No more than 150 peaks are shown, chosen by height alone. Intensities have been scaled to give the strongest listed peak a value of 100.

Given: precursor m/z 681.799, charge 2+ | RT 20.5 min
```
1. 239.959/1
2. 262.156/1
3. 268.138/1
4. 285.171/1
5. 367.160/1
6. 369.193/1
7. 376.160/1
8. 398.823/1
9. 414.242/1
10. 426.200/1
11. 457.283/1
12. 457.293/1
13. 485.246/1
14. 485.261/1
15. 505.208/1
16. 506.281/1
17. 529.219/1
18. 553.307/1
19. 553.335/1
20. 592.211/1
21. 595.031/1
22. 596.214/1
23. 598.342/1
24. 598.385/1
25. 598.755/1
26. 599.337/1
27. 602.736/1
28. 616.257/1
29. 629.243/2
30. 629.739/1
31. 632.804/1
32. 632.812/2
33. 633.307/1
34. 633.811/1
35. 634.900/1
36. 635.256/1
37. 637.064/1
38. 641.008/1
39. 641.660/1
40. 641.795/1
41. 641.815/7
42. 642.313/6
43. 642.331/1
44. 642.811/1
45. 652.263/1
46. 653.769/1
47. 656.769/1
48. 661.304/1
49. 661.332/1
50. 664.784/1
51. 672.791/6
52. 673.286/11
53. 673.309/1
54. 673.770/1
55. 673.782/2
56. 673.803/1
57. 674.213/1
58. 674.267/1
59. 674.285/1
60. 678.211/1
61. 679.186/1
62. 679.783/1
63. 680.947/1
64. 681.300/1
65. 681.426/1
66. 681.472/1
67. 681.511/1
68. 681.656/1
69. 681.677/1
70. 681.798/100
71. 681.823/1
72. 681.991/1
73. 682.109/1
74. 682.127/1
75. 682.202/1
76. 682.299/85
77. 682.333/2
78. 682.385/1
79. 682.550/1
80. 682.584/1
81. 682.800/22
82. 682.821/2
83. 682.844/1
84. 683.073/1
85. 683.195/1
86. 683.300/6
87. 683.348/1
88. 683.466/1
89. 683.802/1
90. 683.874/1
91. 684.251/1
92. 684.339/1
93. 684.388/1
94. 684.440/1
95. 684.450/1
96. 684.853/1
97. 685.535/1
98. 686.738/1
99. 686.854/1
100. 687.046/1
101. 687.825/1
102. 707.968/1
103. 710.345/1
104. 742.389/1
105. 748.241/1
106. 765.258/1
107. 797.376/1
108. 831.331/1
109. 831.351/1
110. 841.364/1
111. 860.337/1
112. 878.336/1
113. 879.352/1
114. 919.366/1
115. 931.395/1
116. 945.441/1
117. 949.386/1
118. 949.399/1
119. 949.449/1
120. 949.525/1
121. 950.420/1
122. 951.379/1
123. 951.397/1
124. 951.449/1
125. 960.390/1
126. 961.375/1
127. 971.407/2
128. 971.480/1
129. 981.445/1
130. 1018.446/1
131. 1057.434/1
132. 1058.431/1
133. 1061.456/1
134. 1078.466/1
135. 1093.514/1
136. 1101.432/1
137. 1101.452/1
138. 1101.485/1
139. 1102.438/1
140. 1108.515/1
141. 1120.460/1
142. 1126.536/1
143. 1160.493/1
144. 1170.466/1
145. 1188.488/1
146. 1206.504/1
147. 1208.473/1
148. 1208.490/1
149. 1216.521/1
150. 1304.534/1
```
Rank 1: RQEAIY(+79.97)EMSR
Confidence in the match: secure
Close rivals: n/a
PTMs: phosphorylation on Y6; Formula: C53H88N17O21PS; Calculated mass: 1361.5799 Da; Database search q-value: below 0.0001; Observed mass: 1361.583 Da; Order taken from the database: E7-M8
Ions assigned: 262.156 is y2, 765.258 is y5, 878.336 is y6, 949.386 is y7, 1206.504 is y9, 285.171 is b2, 485.246 is b4, 598.342 is b5, 841.364 is b6, 1101.452 is b8, 1188.488 is b9, 376.160 is y3-NH3, 505.208 is y4-NH3, 748.241 is y5-NH3, 860.337 is y6-H2O, 931.395 is y7-H2O, 268.138 is b2-NH3, 1170.466 is b9-H2O, 1160.493 is a9, 632.812 is p-H3PO4 2+, 672.791 is p-H2O 2+, 673.286 is p-NH3 2+, 681.798 is p 2+, 673.782 is p-NH3 2+ 13C

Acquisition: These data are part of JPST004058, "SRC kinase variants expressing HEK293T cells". The sample under study is from Homo sapiens. Experimental condition: strain: HEK293T; material: cell lysate; extract: TiO2 phosphopeptide enrichment. The peptides come from proteins digested with trypsin.